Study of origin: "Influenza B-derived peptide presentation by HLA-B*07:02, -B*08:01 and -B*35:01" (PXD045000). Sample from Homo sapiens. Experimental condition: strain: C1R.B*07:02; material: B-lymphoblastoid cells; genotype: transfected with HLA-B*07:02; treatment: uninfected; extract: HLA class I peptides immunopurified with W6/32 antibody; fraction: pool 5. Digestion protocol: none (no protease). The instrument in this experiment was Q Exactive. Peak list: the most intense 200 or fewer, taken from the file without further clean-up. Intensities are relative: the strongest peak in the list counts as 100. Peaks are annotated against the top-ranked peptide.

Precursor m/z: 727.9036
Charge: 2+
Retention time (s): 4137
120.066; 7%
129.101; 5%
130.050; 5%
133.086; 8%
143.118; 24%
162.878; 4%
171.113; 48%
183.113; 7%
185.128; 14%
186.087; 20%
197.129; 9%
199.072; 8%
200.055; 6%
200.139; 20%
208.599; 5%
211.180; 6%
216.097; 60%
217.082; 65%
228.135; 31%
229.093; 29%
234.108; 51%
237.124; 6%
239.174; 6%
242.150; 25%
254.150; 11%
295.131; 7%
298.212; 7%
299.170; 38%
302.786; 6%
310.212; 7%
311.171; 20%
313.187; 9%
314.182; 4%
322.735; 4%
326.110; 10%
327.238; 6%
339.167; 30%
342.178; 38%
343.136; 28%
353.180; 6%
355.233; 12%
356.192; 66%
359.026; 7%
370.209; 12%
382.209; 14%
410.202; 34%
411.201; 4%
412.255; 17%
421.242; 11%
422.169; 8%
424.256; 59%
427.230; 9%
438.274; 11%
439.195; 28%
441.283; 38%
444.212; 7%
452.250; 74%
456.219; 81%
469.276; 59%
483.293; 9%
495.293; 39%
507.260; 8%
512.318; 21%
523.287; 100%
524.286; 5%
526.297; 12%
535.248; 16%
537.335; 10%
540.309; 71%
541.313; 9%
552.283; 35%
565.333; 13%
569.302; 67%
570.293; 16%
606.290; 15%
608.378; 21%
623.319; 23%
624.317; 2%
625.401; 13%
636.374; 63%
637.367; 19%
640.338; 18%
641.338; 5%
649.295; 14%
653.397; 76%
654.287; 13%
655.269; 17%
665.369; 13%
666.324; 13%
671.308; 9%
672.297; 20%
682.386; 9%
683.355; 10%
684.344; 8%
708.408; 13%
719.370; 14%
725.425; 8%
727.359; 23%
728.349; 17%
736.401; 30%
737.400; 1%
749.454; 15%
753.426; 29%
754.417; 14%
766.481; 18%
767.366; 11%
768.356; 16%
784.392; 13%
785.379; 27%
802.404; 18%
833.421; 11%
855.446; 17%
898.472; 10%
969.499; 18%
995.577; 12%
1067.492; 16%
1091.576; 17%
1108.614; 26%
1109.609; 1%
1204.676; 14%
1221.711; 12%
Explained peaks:
y1 120.07
y2 234.11
y7 802.40
b2 171.11
b3 242.15
b4 356.19
b5 469.28
b6 540.31
b7 653.40
b8 766.48
b11 1108.61
y2-H2O 216.10
y2-NH3 217.08
y4-NH3 444.21
y6-H2O 671.31
y6-NH3 672.30
y7-H2O 784.39
y7-NH3 785.38
y9-NH3 969.50
b4-NH3 339.17
b5-NH3 452.25
b6-NH3 523.29
b7-NH3 636.37
b8-NH3 749.45
b11-NH3 1091.58
b12-NH3 1204.68
a2 143.12
a5 441.28
a6 512.32
a7 625.40
LA internal 185.13
AN internal 186.09
NI-CO internal 200.14
NI internal 228.14
NN internal 229.09
IAI internal 298.21
LAN internal 299.17
LNN internal 342.18
NNN internal 343.14
ANIA internal 370.21
LANI internal 412.26
LNNN internal 456.22
b6-NH3 iso1 524.29
b6 iso1 541.31
b11 iso1 1109.61
Rank 1: GLANIAILNNNLNT
Certainty: near certain
Alternatives: none
Modifications: none
Elemental formula: C62H107N19O21
Precursor mass error: +2.6 ppm
Share of listed intensity explained: 58%
Cleavages seen: 10 of 13
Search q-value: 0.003
From protein: HLA class II histocompatibility antigen, DP alpha 1 chain (HLA-DPA1, P20036)
Neutral mass: 1453.793 Da
Residues whose order the peaks leave open: G1-L2